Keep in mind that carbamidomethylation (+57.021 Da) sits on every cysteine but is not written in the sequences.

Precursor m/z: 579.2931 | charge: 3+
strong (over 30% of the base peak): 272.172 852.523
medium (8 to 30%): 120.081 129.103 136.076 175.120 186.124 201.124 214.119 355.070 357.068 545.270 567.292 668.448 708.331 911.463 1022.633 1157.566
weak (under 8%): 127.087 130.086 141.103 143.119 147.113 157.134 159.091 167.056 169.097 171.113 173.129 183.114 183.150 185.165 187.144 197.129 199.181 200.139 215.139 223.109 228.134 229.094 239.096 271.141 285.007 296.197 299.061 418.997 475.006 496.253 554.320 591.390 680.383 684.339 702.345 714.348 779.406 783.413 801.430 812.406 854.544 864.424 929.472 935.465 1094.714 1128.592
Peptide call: VTIWSDVAGVYSADPR (0.99)
Mods: none | Molecular formula: C78H118N20O25 | Calculated mass: 1734.8577 Da | Intensity explained: 47% | Bond coverage: 9 of 15 | Observed mass: 1734.857 Da | Order not fixed by the main ion series: V1-T2, I3-D6, S12-D14
Identified fragments: 272.17 = y2; 136.08 = imm. Y; 708.33 = y6; 545.27 = y5; 175.12 = y1; 201.12 = b2; 911.46 = b9-H2O; 864.42 = y8; 173.13 = a2; 159.09 = imm. W; 702.35 = b6; 296.20 = b3-H2O; 183.11 = b2-H2O; 187.14 = int. TI-CO; 684.34 = b6-H2O; 783.41 = b7-H2O; 171.11 = int. VA; 929.47 = b9; 228.13 = int. VAG; 215.14 = int. TI; 197.13 = int. TI-H2O; 143.12 = int. VA-CO; 935.47 = y9

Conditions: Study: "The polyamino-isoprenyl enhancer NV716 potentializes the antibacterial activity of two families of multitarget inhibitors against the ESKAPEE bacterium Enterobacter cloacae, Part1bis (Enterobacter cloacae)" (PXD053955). The biological source of the sample is Enterobacter cloacae. Sample details: strain: ATCC 23355; material: cell lysate; extract: streptavidin enrichment of click-labelled proteins. Proteins were cut into peptides with trypsin. MS/MS acquired on Q Exactive Plus. Fragments with a clear isotope pattern were recalculated as singly charged ions.